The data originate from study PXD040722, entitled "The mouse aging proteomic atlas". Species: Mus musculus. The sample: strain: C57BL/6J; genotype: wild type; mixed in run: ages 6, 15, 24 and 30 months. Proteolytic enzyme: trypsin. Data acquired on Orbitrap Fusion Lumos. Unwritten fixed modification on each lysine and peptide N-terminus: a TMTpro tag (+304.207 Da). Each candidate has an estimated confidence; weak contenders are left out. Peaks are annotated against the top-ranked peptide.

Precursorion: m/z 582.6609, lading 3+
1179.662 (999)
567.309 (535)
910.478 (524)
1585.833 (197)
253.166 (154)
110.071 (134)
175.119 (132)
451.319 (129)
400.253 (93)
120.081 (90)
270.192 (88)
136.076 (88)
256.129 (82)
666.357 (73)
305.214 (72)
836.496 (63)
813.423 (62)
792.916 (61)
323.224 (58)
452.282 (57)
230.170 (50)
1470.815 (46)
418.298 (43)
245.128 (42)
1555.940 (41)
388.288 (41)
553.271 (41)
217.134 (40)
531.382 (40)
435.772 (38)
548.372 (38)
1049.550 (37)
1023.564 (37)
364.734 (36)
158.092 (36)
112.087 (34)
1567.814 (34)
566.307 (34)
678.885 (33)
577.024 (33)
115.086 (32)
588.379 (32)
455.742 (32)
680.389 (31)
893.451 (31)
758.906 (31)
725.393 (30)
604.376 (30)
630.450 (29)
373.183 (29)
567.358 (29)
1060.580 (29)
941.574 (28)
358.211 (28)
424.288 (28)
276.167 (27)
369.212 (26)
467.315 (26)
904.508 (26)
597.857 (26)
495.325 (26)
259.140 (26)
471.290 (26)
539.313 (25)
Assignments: 175.12 y1 +R | 276.17 y2 +T | 553.27 y4 +YN | 666.36 y5 +L | 813.42 y6 +F | 910.48 y7 +P | 455.74 y7^2 | 1179.66 y9 +LR | 452.28 b1 +F | 567.31 b2 +D | 680.39 b3 +L | 836.50 b4 +R | 678.89 b8^2 | 1470.82 b9 +N | 158.09 y1-17 | 259.14 y2-17 | 373.18 y3-17 | 893.45 y7-17 | 1049.55 y8-17 | 424.29 a1 | 539.31 a2 | 217.13 PF-28 internal | 245.13 PF internal | 270.19 LR internal | 358.21 PFL internal | 112.09 immonium R-17 | 120.08 immonium F | 136.08 immonium Y | 305.21 tag ion
Interpretation: FDLRPFLYNTR - 0.99
Formula: C76[13C]7H125N19[15N]2O20
Explained intensity: 65%
Backbone bonds with an ion: 10 of 10
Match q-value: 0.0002
Source protein: Glutamine-dependent NAD(+) synthetase (Nadsyn1, Q711T7)
Species: Mus musculus
Residues the ladder does not order: none